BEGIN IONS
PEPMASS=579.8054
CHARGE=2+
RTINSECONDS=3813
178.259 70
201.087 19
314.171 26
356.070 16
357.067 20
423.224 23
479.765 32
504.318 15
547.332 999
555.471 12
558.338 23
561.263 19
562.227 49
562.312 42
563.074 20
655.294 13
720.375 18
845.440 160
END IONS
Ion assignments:
b2	201.087
b3	314.171
y7^2+	423.224
y8^2+	479.765
y4	504.318
b6	655.294
y7	845.440
Match: AEIPEDPKLF, high
Modified residues: none
Calculated monoisotopic mass: 1157.5968 Da
Precursor mass error: -0.5 ppm
Explained intensity: 18%
Backbone bonds with an ion: 3 of 9
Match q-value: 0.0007
Species: Homo sapiens

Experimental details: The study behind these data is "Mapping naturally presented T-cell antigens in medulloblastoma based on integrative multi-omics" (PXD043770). The origin of the sample is Homo sapiens. The sample: material: brain tumor tissue; clinical group: medulloblastoma; extract: HLA class I immunoprecipitation (W6/32). Digestion enzyme: none used. Peptides were fragmented with CID and the spectra were recorded on Orbitrap Fusion Lumos.